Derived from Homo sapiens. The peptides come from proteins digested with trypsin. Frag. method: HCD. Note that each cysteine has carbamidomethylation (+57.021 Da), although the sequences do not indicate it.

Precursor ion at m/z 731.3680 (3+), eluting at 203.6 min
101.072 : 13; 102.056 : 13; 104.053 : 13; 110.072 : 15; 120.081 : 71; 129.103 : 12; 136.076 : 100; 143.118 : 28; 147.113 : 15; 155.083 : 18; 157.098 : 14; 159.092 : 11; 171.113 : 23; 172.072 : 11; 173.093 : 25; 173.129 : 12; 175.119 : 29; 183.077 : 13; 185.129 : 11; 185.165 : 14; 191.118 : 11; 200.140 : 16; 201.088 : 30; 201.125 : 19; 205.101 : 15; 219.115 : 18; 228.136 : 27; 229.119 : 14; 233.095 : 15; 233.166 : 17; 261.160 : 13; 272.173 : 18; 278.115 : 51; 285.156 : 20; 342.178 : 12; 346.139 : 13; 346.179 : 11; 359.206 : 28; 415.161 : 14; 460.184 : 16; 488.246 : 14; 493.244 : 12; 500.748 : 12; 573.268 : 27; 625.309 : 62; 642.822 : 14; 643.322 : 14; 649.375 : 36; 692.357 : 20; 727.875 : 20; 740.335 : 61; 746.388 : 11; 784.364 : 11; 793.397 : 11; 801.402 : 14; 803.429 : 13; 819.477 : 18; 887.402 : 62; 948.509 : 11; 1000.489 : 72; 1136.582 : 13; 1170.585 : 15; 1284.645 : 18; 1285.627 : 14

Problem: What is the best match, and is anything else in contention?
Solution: EAYNLFAVNGILFN[Deamidated]HESPR, 99%

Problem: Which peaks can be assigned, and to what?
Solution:
mz,ion
175.119,y1
272.173,y2
359.206,y3
488.246,y4
625.309,y5
740.335,y6
887.402,y7
1000.489,y8
500.748,y8^2+
1170.585,y10
1284.645,y11
642.822,y11^2+
692.357,y12^2+
727.875,y13^2+
801.402,y14^2+
201.088,b2
342.178,y3-NH3
183.077,b2-H2O
346.139,b3-H2O
460.184,b4-H2O
573.268,b5-H2O
102.056,a1
173.093,a2
143.118,int(AV-CO)
171.113,int(AV)
172.072,int(NG)
191.118,int(FA-CO)
200.140,int(NL-CO)
219.115,int(FA)
228.136,int(NL)
233.166,int(LF-CO)
261.160,int(LF)
278.115,int(YN)
285.156,int(AVN)
110.072,imm(H)
120.081,imm(F)
136.076,imm(Y)
643.322,y11^2+ M+1

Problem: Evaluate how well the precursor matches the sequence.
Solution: Referenced to the computed m/z of 731.3639, the error is +5.6 ppm.

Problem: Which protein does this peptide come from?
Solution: GDP-mannose 4,6 dehydratase (GMDS, O60547), residues 195 to 213.